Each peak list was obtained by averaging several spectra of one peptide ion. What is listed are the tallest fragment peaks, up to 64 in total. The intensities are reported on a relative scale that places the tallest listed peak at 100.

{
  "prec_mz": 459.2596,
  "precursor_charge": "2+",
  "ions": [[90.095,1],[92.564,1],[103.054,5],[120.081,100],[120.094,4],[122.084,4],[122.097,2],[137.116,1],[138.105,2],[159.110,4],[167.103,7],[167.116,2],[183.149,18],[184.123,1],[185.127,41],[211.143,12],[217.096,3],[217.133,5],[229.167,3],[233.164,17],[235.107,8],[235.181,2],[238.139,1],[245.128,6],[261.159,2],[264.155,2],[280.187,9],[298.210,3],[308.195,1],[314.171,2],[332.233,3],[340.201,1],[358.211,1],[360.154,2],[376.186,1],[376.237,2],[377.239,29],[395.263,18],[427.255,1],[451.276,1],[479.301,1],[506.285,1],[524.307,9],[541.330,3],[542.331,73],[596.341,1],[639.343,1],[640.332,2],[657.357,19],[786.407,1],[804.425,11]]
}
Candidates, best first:
1. IFDFPLR[Label:13C(6)15N(4)] (99%)
Mods: a heavy SILAC label on R7
Elemental formula: C39[13C]6H66N6[15N]4O10
Theoretical neutral mass: 916.5046 Da
Share of listed intensity explained: 74%
Protein: Glyoxalase ElbB (elbB, P0ABU5)
Location: 144-150
Organism: Escherichia coli
Peak annotations:
120.081  F immonium
542.331  y4
185.127  y1
657.357  y5
395.263  y3
183.149  int PL-CO
233.164  a2
211.143  int PL
804.425  y6
245.128  int FP
217.133  int FP-CO
298.210  y2
360.154  int DFP
261.159  b2
167.116  y1-H2O
640.332  y5-NH3
358.211  int FPL
786.407  y6-H2O
376.186  b3
639.343  y5-H2O

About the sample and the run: Organism of origin: Escherichia coli. Ions fragmented via HCD.